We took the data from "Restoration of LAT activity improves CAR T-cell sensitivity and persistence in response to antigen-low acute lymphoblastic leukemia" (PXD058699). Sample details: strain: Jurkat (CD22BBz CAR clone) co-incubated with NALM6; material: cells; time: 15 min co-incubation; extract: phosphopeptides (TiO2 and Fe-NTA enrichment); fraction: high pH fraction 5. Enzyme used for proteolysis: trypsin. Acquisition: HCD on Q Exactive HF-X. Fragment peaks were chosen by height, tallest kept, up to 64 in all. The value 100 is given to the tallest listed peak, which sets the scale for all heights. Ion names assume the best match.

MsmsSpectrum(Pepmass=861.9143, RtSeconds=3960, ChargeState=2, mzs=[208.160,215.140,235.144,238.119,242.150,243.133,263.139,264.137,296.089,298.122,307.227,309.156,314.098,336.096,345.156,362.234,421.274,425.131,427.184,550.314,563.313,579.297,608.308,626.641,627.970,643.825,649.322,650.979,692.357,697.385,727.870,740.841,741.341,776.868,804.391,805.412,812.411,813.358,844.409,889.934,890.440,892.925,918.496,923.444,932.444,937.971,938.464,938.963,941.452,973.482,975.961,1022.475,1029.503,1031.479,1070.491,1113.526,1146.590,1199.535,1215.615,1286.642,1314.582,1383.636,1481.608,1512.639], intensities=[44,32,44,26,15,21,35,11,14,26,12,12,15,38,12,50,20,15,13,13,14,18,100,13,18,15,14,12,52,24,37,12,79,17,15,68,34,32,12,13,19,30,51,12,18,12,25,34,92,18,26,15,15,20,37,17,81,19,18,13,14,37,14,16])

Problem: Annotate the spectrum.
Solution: 362.234 (y(3) +PNK(+4.03)) | 563.313 (y(5) +SN) | 805.412 (y(8) +GNA) | 918.496 (y(9) +L) | 1146.590 (y(11) +PM) | 741.341 (y(14)++ +PAS(+79.97)) | 776.868 (y(15)++ +A) | 242.150 (b(3) +GIA) | 1215.615 (y(12)-H3PO4) | 608.308 (y(12)-H3PO4++) | 1286.642 (y(13)-H3PO4) | 643.825 (y(13)-H3PO4++) | 692.357 (y(14)-H3PO4++) | 727.870 (y(15)-H3PO4++) | 336.096 (internal PAS(+79.97))

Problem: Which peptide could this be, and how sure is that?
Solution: GIAPAS(+79.97)PMLGNASNPNK(+4.03) (prob. 99%)